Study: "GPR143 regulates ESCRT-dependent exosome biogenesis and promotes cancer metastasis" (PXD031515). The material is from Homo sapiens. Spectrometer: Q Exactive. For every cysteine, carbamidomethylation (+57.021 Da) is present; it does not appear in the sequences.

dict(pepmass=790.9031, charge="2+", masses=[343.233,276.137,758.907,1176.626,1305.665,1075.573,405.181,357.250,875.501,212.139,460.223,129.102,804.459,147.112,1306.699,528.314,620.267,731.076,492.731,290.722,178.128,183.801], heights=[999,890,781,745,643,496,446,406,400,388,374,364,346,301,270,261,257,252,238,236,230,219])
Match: M[Oxidation]KETAEAYLGQPVK
How sure: almost certain
Molecular formula: C69H113N17O23S | Calculated mass: 1579.7916 Da | Intensity explained: 74% | Observed mass: 1579.792 Da
Fragment assignments: y3 (343.233), b2 (276.137), precursor-CH4SO++ (758.907), y11 (1176.626), y12 (1305.665), y10 (1075.573), b3 (405.181), y8 (875.501), b2-CH4SO (212.139), y1-H2O (129.102), y7 (804.459), y1 (147.112), y5 (528.314)